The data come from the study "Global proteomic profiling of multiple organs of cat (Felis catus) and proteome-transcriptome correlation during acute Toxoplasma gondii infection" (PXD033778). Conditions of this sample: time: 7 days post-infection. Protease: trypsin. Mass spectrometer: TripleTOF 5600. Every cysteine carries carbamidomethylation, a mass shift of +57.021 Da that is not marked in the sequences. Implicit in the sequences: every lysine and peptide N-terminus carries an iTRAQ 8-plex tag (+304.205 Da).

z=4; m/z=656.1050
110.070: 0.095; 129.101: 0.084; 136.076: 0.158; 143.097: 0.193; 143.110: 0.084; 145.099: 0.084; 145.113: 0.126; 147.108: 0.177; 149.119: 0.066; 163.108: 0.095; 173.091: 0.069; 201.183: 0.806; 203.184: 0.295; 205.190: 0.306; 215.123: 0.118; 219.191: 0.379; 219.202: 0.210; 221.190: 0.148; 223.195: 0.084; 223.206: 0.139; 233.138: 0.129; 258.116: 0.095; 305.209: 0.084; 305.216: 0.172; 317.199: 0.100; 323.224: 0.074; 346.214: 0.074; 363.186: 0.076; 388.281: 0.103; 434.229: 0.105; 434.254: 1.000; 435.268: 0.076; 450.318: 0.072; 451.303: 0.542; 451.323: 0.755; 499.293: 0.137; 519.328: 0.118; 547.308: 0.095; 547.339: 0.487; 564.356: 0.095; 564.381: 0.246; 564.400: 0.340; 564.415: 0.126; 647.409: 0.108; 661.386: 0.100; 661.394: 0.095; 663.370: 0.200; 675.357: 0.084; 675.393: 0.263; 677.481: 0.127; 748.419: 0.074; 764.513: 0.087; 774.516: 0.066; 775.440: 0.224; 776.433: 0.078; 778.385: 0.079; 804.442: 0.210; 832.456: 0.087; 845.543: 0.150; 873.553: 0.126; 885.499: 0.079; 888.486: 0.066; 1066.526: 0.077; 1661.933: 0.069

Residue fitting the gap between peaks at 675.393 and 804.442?
That is a gap of 129.049, so it matches glutamate (E) (residue mass 129.043).

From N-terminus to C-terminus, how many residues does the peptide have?
It has 14 residues.

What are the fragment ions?
305.209,cleaved tag
434.254,b1
451.323,y1
547.339,b2
564.400,y2
647.409,a3
675.393,b3
677.481,y3
764.513,y4
778.385,internal DKDD
804.442,b4

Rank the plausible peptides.
ELQEM[Oxidation]DKDDESLIK (prob. 99%)

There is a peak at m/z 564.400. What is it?
Peak m/z 564.400 -> y2: the last 2 residues (IK), charge 1+.

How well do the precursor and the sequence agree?
Theoretical m/z 656.1081; mass error -4.8 ppm.

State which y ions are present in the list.
y1, y2, y3 and y4.

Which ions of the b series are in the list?
b1, b2, b3 and b4.